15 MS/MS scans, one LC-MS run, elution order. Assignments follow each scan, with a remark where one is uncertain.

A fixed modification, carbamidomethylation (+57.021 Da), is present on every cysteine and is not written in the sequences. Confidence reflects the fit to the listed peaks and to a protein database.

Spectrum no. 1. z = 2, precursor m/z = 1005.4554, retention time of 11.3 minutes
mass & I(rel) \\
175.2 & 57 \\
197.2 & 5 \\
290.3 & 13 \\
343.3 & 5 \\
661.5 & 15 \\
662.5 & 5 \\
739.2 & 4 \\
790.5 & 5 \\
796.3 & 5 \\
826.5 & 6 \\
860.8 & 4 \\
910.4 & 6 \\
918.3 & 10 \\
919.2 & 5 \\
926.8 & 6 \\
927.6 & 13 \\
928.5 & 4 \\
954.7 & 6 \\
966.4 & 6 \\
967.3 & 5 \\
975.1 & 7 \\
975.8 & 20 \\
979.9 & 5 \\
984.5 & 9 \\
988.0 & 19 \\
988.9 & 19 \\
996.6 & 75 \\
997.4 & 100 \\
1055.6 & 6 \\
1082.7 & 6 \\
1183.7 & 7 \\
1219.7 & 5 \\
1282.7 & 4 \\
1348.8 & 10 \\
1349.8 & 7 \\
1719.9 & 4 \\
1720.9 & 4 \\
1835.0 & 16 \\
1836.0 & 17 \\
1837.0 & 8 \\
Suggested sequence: GREQ[+0.9840]QQVQQHEQNEDR
Match confidence: outside chance, 20%
Competing matches: GREQQ[+0.9840]QVQQHEQNEDR [outside chance, 20%]; GREQQQ[+0.9840]VQQHEQNEDR [outside chance, 15%]; GREQQQVQ[+0.9840]QHEQNEDR [outside chance, 15%]
Identified fragments for the leading candidate:
| m/z | ion |
|---|---|
| 996.6 | parent-H2O²⁺ |
| 175.2 | y1 |
| 1836.0 | b15 |
| 661.5 | y5 |
| 290.3 | y2 |
| 927.6 | y7 |
| 1837.0 | b15 M+1 |
| 1349.8 | b11 |
| 1183.7 | y9 |
| 790.5 | y6 |
| 343.3 | b3 |
| 662.5 | y5 M+1 |
| 197.2 | b2-NH3 |
| 1720.9 | b14 |
| 928.5 | y7 M+1 |
| 1282.7 | y10 |

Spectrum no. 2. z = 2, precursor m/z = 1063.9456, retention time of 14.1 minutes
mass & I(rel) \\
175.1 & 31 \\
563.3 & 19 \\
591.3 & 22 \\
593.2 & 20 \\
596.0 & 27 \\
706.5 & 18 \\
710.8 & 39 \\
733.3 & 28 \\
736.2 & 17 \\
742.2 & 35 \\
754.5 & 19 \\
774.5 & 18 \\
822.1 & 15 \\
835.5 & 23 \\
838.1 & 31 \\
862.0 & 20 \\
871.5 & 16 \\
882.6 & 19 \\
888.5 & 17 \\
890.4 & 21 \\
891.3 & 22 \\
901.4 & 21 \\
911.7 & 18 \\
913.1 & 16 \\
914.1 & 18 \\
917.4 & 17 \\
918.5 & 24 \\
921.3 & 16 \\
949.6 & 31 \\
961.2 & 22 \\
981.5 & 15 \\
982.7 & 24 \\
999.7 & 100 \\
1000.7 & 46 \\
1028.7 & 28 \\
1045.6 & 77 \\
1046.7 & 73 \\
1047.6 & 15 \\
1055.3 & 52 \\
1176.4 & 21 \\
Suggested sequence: CGVHHYHGDN[+0.9840]NELGTACGK
Match confidence: uncertain, 40%
Competing matches: CGVHHYHGDNN[+0.9840]ELGTACGK [outside chance, 20%]; CGVHHYHGDNNELGTACGK via the M+1 peak [outside chance, 10%]
Identified fragments for the leading candidate:
| m/z | ion |
|---|---|
| 1055.3 | parent-H2O²⁺ |
| 949.6 | y9 |
| 835.5 | y8 |
| 891.3 | b7 |
| 591.3 | b5 |
| 593.2 | y6 |
| 882.6 | b16²⁺ |
| 754.5 | b6 |
| 563.3 | a5 |
| 706.5 | y7 |
| 736.2 | b6-H2O |

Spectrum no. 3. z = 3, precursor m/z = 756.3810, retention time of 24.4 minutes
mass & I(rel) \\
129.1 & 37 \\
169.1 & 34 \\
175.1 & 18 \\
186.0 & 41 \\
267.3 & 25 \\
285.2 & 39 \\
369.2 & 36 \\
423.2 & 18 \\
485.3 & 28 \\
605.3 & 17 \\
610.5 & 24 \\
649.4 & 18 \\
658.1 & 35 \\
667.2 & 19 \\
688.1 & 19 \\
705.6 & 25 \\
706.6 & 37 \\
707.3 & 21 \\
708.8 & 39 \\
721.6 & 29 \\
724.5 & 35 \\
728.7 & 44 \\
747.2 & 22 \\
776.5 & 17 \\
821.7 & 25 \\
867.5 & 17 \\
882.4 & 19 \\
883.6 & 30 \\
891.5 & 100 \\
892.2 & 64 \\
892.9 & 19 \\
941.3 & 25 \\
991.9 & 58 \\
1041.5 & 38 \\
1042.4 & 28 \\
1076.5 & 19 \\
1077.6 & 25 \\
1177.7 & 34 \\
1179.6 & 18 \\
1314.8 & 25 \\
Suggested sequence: GKVTVPAAEVHTTQAAGCPSER via the M+1 peak
Match confidence: secure, 99%
Competing matches: n/a
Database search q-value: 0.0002
Identified fragments:
| m/z | ion |
|---|---|
| 891.5 | y17²⁺ |
| 991.9 | y19²⁺ |
| 186.0 | b2 |
| 285.2 | b3 |
| 1041.5 | y20²⁺ |
| 724.5 | b8 |
| 658.1 | y12²⁺ |
| 169.1 | b2-NH3 |
| 1177.7 | y11 |
| 485.3 | b5 |
| 705.6 | y6 |
| 941.3 | y18²⁺ |
| 267.3 | b3-H2O |
| 1314.8 | y12 |
| 707.3 | y13²⁺ |
| 1076.5 | y10 |
| 175.1 | y1 |
| 776.5 | y7 |

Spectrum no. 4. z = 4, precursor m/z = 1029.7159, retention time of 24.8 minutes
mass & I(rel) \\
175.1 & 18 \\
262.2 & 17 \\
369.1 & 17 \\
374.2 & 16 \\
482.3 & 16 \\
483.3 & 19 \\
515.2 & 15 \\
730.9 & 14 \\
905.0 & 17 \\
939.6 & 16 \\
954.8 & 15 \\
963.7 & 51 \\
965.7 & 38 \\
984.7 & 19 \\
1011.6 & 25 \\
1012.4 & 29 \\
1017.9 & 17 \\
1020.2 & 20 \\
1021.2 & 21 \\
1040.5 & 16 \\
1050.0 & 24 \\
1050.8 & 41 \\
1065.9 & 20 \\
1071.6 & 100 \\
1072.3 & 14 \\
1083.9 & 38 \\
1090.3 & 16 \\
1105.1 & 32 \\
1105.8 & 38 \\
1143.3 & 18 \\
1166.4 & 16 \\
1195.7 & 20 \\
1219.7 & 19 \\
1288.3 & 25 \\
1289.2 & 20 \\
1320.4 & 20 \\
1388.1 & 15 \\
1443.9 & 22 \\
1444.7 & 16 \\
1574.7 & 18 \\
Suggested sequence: SSENNSALTPYLQAHADSSPHSSNSHAM[+15.9949]HSLNQSHAAGR via the M+1 peak
Match confidence: favoured, 80%
Competing matches: n/a
Identified fragments:
| m/z | ion |
|---|---|
| 1071.6 | y20²⁺ |
| 1320.4 | y25²⁺ |
| 984.7 | y28³⁺ |
| 175.1 | y1 or b2 |
| 1166.4 | y33³⁺ |
| 1040.5 | y10 |
| 374.2 | y4 |
| 954.8 | y18²⁺ |
| 515.2 | b5-NH3 |

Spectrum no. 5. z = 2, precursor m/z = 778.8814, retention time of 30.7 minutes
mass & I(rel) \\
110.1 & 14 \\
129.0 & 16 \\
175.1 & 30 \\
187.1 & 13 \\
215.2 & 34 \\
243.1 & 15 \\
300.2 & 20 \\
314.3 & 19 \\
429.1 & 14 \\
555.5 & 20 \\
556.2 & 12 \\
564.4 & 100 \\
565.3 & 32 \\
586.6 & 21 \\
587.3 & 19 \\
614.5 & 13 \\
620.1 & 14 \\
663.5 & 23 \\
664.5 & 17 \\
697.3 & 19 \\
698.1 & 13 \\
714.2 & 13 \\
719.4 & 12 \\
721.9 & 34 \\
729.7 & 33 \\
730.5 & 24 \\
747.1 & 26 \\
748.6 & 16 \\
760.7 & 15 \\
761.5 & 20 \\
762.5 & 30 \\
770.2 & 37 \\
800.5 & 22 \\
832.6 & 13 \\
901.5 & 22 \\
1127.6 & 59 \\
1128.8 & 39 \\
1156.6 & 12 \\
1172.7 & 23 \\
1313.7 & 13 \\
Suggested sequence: IEGEPETHVNFQR via the M+1 peak
Match confidence: secure, 99%
Competing matches: n/a
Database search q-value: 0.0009
Identified fragments:
| m/z | ion |
|---|---|
| 564.4 | y4 or y9²⁺ |
| 1127.6 | y9 |
| 1128.8 | y9 M+1 |
| 721.9 | y12²⁺ |
| 215.2 | a2 |
| 175.1 | y1 |
| 663.5 | y5 |
| 901.5 | y7 |
| 800.5 | y6 |
| 300.2 | b3 |
| 555.5 | y9-H2O²⁺ |
| 243.1 | b2 |
| 620.1 | y10-H2O²⁺ |
| 110.1 | immonium H |
| 1313.7 | y11 |

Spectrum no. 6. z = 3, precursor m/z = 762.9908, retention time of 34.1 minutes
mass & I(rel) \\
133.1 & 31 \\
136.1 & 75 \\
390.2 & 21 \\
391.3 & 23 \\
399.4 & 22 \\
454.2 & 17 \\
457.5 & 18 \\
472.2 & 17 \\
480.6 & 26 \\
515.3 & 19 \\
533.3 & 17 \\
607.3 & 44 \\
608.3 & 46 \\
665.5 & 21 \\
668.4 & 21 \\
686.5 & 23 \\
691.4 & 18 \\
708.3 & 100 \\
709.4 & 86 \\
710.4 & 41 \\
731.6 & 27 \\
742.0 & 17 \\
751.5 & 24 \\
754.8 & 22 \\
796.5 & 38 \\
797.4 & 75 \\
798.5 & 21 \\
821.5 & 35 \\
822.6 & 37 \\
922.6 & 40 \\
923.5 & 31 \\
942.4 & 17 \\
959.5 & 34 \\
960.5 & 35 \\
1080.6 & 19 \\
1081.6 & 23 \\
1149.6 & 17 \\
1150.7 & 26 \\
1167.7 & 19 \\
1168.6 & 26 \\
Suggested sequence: VPQDN[+0.9840]NQYCSGTTLTGCNEK
Match confidence: outside chance, 30%
Competing matches: VPQDNNQ[+0.9840]YCSGTTLTGCNEK [outside chance, 20%]; VPQDNN[+0.9840]QYCSGTTLTGCNEK [outside chance, 20%]; VPQDNNQYCSGTTLTGCN[+0.9840]EK [outside chance, 10%]
Identified fragments for the leading candidate:
| m/z | ion |
|---|---|
| 708.3 | y6 |
| 136.1 | immonium Y |
| 797.4 | b7 |
| 607.3 | y5 |
| 922.6 | y8 |
| 960.5 | b8 |
| 821.5 | y7 |
| 399.4 | b7²⁺ |
| 798.5 | b7 M+1 |
| 390.2 | y3 |
| 1080.6 | y10 |
| 1167.7 | y11 |
| 691.4 | y6-NH3 |
| 1149.6 | y11-H2O |
| 942.4 | b8-H2O |
| 533.3 | y4-NH3 |

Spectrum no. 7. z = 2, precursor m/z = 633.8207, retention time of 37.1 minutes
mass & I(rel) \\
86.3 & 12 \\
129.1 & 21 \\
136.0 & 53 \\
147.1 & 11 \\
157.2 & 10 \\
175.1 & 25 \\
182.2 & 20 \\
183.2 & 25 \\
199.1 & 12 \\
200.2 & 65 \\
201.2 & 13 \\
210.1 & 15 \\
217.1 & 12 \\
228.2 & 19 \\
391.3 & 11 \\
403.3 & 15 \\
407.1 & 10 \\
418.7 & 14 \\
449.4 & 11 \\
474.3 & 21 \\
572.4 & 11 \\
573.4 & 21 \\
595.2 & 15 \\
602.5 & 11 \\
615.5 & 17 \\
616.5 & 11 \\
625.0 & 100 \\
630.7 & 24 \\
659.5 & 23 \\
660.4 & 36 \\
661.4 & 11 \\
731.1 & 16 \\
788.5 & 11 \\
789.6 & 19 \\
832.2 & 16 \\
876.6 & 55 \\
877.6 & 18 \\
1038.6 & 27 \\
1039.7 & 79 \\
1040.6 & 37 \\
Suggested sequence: QVYSESVALN[+0.9840]R
Match confidence: probable, 95%
Competing matches: n/a
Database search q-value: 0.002
Identified fragments:
| m/z | ion |
|---|---|
| 625.0 | parent-H2O²⁺ |
| 1039.7 | y9 |
| 200.2 | a2 |
| 876.6 | y8 |
| 136.0 | immonium Y |
| 1040.6 | y9 M+1 |
| 660.4 | y6 |
| 175.1 | y1 |
| 474.3 | y4 |
| 573.4 | y5 |
| 789.6 | y7 |
| 228.2 | b2 |
| 877.6 | y8 M+1 |
| 210.1 | b2-H2O |
| 403.3 | y3 |
| 86.3 | immonium L/I |
| 391.3 | b3 |
| 661.4 | y6 M+1 |
| 157.2 | y1-H2O |

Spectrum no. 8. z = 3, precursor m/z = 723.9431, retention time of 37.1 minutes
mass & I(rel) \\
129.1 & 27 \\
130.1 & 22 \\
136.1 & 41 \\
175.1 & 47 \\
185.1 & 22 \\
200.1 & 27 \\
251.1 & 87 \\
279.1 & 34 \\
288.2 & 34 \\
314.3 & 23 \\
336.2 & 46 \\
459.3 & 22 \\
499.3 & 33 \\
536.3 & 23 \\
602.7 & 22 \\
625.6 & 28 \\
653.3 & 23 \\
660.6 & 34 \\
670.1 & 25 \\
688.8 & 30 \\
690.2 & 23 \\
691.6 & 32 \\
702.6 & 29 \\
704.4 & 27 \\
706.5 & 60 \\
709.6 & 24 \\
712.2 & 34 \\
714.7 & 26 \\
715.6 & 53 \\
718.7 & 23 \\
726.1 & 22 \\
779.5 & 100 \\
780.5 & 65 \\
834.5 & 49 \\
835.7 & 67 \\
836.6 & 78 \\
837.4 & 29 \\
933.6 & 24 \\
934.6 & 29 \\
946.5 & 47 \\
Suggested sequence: DYGYIGGCYECNHCSGEK via the M+1 peak
Match confidence: probable, 90%
Competing matches: n/a
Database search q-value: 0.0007
Identified fragments:
| m/z | ion |
|---|---|
| 779.5 | y13²⁺ |
| 251.1 | a2 |
| 835.7 | y14²⁺ |
| 336.2 | b3 |
| 136.1 | immonium Y |
| 279.1 | b2 |
| 499.3 | b4 |
| 129.1 | y1-H2O |
| 670.1 | b11²⁺ |

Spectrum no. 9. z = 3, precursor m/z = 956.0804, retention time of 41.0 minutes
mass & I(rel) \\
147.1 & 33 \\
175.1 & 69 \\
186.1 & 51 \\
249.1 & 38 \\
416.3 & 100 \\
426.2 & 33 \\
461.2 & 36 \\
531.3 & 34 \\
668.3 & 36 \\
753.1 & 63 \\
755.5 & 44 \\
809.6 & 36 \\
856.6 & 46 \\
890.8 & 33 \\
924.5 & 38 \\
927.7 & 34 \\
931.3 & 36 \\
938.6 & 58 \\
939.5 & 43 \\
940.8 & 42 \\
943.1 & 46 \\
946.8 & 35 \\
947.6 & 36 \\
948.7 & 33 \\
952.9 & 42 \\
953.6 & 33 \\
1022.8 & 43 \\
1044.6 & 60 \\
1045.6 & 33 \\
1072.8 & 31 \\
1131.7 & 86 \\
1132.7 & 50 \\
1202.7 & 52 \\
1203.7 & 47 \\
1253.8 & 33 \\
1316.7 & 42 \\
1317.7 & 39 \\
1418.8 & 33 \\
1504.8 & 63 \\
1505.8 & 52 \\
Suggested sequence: SSGQTCTTYDM[+15.9949]ISTN[+0.9840]ASSTTSHDGLAR
Match confidence: uncertain, 45%
Competing matches: SSGQTCTTYDM[+15.9949]ISTNASSTTSHDGLAR via the M+1 peak [uncertain, 40%]
Identified fragments for the leading candidate:
| m/z | ion |
|---|---|
| 416.3 | y4 |
| 1131.7 | y11 |
| 175.1 | b2 or y1 |
| 1044.6 | y10 |
| 1202.7 | y12 |
| 1132.7 | y11 M+1 |
| 856.6 | y8 |
| 755.5 | y7 |
| 1022.8 | y19²⁺ |
| 461.2 | b5 |
| 668.3 | y6 |
| 531.3 | y5 |
| 1045.6 | y10 M+1 |
| 1418.8 | y14 |
| 147.1 | a2 |

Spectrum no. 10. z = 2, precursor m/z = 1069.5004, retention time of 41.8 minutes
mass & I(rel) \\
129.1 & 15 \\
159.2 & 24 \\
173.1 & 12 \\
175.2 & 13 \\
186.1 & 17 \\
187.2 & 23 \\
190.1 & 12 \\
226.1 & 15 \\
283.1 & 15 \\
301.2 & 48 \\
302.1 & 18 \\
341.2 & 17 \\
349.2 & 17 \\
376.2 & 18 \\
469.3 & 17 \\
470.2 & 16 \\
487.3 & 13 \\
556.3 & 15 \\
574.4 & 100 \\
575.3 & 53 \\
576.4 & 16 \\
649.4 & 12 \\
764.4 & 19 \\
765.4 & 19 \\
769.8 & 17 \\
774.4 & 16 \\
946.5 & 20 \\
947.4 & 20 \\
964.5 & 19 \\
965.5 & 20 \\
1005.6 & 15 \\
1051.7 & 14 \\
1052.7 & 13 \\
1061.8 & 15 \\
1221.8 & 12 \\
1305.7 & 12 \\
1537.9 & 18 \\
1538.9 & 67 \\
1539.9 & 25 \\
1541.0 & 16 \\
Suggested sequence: SVDGQLPGYTDDDTVPKDSK via the M+1 peak
Match confidence: probable, 90%
Competing matches: n/a
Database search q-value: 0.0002
Identified fragments:
| m/z | ion |
|---|---|
| 574.4 | y5 |
| 159.2 | a2 |
| 187.2 | b2 |
| 1537.9 | y14 |
| 341.2 | b4-H2O |
| 349.2 | y3 |
| 469.3 | b5-H2O |
| 774.4 | y7 |
| 129.1 | y1-H2O |
| 556.3 | y5-H2O |
| 487.3 | b5 |

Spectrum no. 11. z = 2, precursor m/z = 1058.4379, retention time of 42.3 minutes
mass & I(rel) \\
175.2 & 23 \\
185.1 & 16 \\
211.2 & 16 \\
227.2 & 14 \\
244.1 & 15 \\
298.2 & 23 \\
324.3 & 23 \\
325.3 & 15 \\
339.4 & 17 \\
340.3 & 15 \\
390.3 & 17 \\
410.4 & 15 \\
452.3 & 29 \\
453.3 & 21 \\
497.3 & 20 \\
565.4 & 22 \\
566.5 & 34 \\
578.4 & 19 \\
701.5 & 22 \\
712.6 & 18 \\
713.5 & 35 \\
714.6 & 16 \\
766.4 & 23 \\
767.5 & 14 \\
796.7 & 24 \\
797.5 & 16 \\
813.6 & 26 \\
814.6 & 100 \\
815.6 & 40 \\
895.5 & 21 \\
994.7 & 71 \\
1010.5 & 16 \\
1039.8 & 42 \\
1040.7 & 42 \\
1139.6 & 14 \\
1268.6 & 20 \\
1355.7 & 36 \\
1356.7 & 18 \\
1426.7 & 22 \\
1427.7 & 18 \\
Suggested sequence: TTLEDEASEEDEGMSTSQR via the M+1 peak
Match confidence: secure, 99%
Competing matches: n/a
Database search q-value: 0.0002
Identified fragments:
| m/z | ion |
|---|---|
| 1355.7 | y12 |
| 298.2 | b3-H2O |
| 766.4 | y7 |
| 175.2 | y1 or a2 |
| 1426.7 | y13 |
| 895.5 | y8 |
| 1268.6 | y11 |
| 578.4 | y5 |
| 1356.7 | y12 M+1 |
| 1427.7 | y13 M+1 |
| 390.3 | y3 |
| 1010.5 | y9 |
| 185.1 | b2-H2O |
| 1139.6 | y10 |
| 767.5 | y7 M+1 |

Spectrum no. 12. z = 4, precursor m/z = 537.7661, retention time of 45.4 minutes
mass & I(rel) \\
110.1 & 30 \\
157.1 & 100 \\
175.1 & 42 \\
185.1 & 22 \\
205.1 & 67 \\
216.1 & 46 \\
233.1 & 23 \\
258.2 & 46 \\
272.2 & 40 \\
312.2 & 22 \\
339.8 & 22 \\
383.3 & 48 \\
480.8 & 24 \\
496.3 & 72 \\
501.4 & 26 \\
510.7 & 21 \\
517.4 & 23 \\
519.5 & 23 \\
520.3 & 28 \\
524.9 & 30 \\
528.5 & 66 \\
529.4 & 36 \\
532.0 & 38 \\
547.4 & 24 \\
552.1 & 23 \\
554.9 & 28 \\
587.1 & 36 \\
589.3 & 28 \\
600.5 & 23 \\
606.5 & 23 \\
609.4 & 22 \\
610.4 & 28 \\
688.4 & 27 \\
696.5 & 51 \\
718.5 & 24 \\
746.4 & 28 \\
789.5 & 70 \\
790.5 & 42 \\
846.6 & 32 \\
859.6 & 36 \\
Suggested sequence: TMVYHTTGLANDM[+15.9949]SLIAHR via the M+1 peak
Match confidence: favoured, 70%
Competing matches: TM[+15.9949]VYHTTGLANDMSLIAHR via the M+1 peak [outside chance, 15%]
Identified fragments for the leading candidate:
| m/z | ion |
|---|---|
| 157.1 | y1-H2O or y2²⁺ |
| 496.3 | y4 |
| 205.1 | a2 |
| 696.5 | y6 |
| 383.3 | y3 |
| 175.1 | y1 |
| 110.1 | immonium H |
| 233.1 | b2 |
| 609.4 | y5 |
| 312.2 | y2 |

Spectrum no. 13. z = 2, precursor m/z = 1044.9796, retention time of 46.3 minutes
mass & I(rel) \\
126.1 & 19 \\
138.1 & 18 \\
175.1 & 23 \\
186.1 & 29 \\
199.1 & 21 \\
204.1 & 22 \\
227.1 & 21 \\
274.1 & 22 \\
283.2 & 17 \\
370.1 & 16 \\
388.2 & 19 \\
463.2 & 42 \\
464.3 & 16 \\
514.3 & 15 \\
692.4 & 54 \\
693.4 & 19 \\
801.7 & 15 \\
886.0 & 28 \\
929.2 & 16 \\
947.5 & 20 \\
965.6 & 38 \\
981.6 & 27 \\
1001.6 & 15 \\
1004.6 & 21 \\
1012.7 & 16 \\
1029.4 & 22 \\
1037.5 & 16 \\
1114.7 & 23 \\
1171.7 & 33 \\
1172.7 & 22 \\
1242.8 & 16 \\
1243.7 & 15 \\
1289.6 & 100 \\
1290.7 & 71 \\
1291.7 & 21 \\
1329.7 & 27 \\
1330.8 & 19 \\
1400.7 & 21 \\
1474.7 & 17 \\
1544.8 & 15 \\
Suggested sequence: ASCPQGSASAGPSSSAFIYSR via the M+1 peak
Match confidence: probable, 90%
Competing matches: LLEEEGQPNLTGDGGDGSSGR via the M+1 peak [outside chance, 5%]
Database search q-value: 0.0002
Identified fragments for the leading candidate:
| m/z | ion |
|---|---|
| 965.6 | y19²⁺ |
| 1171.7 | y11 |
| 1329.7 | y13 |
| 1114.7 | y10 |
| 175.1 | y1 |
| 1172.7 | y11 M+1 |
| 1400.7 | y14 |
| 388.2 | a4 |
| 1330.8 | y13 M+1 |
| 1242.8 | y12 |
| 1544.8 | y16 |
| 1243.7 | y12 M+1 |

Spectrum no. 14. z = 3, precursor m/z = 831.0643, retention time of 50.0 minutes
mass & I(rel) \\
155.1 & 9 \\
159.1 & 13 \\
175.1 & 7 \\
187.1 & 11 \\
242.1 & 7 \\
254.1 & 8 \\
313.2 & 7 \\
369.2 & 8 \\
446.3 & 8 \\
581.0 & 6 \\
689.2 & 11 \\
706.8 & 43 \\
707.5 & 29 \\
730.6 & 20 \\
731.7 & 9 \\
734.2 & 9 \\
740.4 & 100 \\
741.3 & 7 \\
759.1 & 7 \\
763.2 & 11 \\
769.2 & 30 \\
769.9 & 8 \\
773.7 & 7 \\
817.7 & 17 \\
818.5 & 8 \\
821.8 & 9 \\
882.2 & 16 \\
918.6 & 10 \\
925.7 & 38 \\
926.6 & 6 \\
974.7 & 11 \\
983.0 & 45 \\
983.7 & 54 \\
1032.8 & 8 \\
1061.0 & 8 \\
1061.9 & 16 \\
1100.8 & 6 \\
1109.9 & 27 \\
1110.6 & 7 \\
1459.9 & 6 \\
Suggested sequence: SVSPGVN[+0.9840]SESSPSDELTKQDGLTR
Match confidence: probable, 85%
Competing matches: n/a
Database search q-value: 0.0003
Identified fragments:
| m/z | ion |
|---|---|
| 740.4 | y21³⁺ |
| 983.0 | y18²⁺ |
| 925.7 | y17²⁺ |
| 769.2 | y22³⁺ |
| 1109.9 | y21²⁺ |
| 730.6 | y13²⁺ |
| 817.7 | y15²⁺ |
| 882.2 | y16²⁺ |
| 159.1 | a2 |
| 187.1 | b2 |
| 763.2 | y22-H2O³⁺ |
| 918.6 | y8 |
| 734.2 | y21-H2O³⁺ |
| 446.3 | y4 |
| 1032.8 | y19²⁺ |
| 1061.0 | y20²⁺ |
| 175.1 | y1 |
| 581.0 | y10²⁺ |
| 1459.9 | y13 |

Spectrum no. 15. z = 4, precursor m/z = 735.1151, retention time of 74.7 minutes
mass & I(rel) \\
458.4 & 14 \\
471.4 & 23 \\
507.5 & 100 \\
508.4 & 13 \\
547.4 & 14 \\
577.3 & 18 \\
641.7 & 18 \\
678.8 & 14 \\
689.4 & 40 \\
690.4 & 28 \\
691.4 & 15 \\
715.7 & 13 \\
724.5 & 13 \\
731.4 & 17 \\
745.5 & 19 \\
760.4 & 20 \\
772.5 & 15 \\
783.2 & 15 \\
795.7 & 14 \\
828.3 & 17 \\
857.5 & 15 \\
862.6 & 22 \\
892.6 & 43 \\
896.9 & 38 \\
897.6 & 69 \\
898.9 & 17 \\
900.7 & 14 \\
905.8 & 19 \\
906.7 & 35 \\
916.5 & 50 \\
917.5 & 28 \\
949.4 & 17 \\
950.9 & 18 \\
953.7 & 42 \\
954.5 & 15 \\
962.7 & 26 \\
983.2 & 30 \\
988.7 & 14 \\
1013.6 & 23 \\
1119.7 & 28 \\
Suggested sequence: VFIEHEPGNSVTHEFSLPPELTEAEK via the M+1 peak
Match confidence: probable, 90%
Competing matches: n/a
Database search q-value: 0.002
Identified fragments:
| m/z | ion |
|---|---|
| 507.5 | y9²⁺ |
| 916.5 | y8 |
| 953.7 | b17-H2O²⁺ |
| 917.5 | y8 M+1 |
| 962.7 | b17²⁺ |
| 1013.6 | y9 |
| 862.6 | b15²⁺ |
| 905.8 | b16²⁺ or y16-NH3²⁺ |
| 745.5 | y13²⁺ |
| 577.3 | y5 |
| 724.5 | b13²⁺ |

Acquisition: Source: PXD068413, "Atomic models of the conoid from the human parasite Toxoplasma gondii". The sample analysed here came from Toxoplasma gondii. Cryo-EM structures of the Toxoplasma gondii conoid complexes were determined and conoid proteins identified. Proteomics of isolated conoid preparations (gel-separated, pooled sections) supported protein identification; a single run is deposited. Protease: trypsin. What were the spectra measured on? Orbitrap Eclipse. Fragment tolerance: 0.5 m/z.